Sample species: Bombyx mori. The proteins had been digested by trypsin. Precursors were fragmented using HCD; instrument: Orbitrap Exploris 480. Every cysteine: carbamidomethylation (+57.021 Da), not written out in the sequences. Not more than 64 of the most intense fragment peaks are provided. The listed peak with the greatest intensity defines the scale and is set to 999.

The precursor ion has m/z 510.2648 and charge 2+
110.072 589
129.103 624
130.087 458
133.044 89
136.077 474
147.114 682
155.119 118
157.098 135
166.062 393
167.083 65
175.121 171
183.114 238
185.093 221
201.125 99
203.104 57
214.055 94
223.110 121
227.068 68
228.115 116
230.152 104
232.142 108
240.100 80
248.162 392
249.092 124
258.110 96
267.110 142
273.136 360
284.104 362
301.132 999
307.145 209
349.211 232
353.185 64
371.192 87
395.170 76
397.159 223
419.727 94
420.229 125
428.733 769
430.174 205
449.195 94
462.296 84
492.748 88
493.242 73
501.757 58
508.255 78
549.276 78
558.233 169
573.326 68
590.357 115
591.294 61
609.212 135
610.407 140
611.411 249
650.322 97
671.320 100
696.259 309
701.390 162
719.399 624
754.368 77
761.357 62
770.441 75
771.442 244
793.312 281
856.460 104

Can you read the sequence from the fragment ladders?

The precursor appears at m/z 510.2648 with charge 2+; its neutral mass is 1018.515 Da.

Series: y; read from: C-terminus; start: water plus a proton (19.018):
y1 147.114: +128.096 = K
y2 248.162: +101.048 = T
y3 349.211: +101.049 = T
y4 462.296: +113.085 = L/I
y5 590.357: +128.061 = Q
y6 719.399: +129.042 = E
y7 856.460: +137.061 = H
The last y ion falls 163.06 short of MH+, which corresponds to Y

For the b series, read from the N-terminus and start from a proton (1.007):
b2 301.132: +300.125 = tentatively H + Y, or N + W, order unknown
b3 430.174: +129.042 = E
b4 558.233: +128.059 = Q
b5 671.320: +113.087 = L/I
Step from the final b ion to the whole peptide (MH+ - H2O): 330.19 = residues left unassigned

This spectrum was matched to YHEQLTTK, which has a computed mass of 1018.508 Da. The steps do not tell L from I, so the letters chosen there are not shown by the ladders.

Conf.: 99%
Annotated peaks: y1 at 147.114; y2 at 248.162; y3 at 349.211; y4 at 462.296; y5 at 590.357; y6 at 719.399; y7 at 856.460; y7 2+ at 428.733; b2 at 301.132; b3 at 430.174; b4 at 558.233; b5 at 671.320; y1-H2O at 129.103; y1-NH3 at 130.087; y2-H2O at 230.152; y5-NH3 at 573.326; y6-H2O at 701.390; y7-H2O 2+ at 419.727; a2 at 273.136; parent-NH3 2+ at 501.757; int. TT-H2O at 185.093; int. TT at 203.104; int. EQ-H2O at 240.100; int. EQ at 258.110; int. HE at 267.110; int. EQL-H2O at 353.185; int. EQL at 371.192; int. HEQ at 395.170; int. HEQL at 508.255; imm H at 110.072; imm Y at 136.077